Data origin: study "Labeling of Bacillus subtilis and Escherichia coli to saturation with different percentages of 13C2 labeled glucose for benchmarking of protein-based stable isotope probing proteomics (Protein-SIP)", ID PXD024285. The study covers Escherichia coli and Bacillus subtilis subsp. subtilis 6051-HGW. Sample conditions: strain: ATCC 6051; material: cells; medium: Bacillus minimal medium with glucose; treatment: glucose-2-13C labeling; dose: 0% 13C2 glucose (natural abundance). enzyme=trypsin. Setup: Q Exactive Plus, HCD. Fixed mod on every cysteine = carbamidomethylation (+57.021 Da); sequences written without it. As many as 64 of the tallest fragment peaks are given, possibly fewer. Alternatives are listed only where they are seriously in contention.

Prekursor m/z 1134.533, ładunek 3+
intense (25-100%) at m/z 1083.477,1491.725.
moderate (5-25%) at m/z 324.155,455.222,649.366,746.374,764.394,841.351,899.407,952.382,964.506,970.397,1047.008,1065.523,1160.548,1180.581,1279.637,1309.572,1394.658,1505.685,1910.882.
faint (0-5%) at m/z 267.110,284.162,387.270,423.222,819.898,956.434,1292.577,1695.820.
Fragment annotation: 387.270 y3 +VLR | 649.366 y5 +FD | 764.394 y6 +D | 964.506 y8 +SI | 1180.581 y10 +DT | 1279.637 y11 +V | 1394.658 y12 +D | 1491.725 y13 +P | 746.374 y13 2+ | 819.898 y14 2+ +F | 1695.820 y15 +G | 1047.008 y19 2+ | 267.110 b2 +EH | 841.351 b7 | 970.397 b8 +E | 1083.477 b9 +L | 1309.572 b11 +PE | 1505.685 b13 +PV | 1910.882 b17 | 952.382 b8-H2O | 284.162 internal-PVS | 324.155 internal-PEP | 423.222 internal-PEPV | 455.222 internal-PVSNG
Proposed sequence: EHTACEIELPEPVSNGFPDVDTSIDFDVLR (almost certain)
PTMs: only the fixed ones | Molecular formula: C148H225N37O53S | Calculated monoisotopic mass: 3400.5769 Da | Matched intensity: 89% | Protein: 2-oxoglutarate dehydrogenase E1 component (odhA, P23129) | Organism: Bacillus subtilis | Precursor neutral mass: 3400.577 Da | Order not shown by the fragments: E1-H2, T3-I7, P10-E11, P12-V13, S14-N15, D21-T22, S23-I24, F26-D27, V28-R30